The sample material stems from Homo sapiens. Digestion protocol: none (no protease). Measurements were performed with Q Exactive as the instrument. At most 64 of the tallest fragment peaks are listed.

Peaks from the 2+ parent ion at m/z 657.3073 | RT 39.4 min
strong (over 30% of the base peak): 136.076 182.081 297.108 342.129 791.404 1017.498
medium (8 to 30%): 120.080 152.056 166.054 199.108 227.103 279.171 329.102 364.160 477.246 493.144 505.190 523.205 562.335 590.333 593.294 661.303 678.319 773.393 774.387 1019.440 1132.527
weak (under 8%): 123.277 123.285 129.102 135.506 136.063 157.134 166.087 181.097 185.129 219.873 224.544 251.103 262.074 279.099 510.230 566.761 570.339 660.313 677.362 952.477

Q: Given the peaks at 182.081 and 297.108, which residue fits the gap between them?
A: The spacing of 115.027 matches aspartate (D), whose residue mass is 115.027.

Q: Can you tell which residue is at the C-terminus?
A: Y, that is, tyrosine.

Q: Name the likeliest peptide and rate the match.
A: LPEHISNPEDY
P(correct): 0.99

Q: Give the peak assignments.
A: 136.076 -> Y immonium, 182.081 -> y1, 199.108 -> int PE-28, 227.103 -> int PE, 279.099 -> y2-18, 297.108 -> y2, 342.129 -> int PED, 364.160 -> int PEH, 477.246 -> b4, 505.190 -> y4-18, 523.205 -> y4, 562.335 -> a5, 566.761 -> b10^2, 590.333 -> b5, 677.362 -> b6, 678.319 -> int PEHISN, 773.393 -> b7-18, 791.404 -> b7, 1017.498 -> b9, 1132.527 -> b10

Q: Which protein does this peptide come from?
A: Interferon regulatory factor 4 (IRF4, Q15306), residues 430 to 440.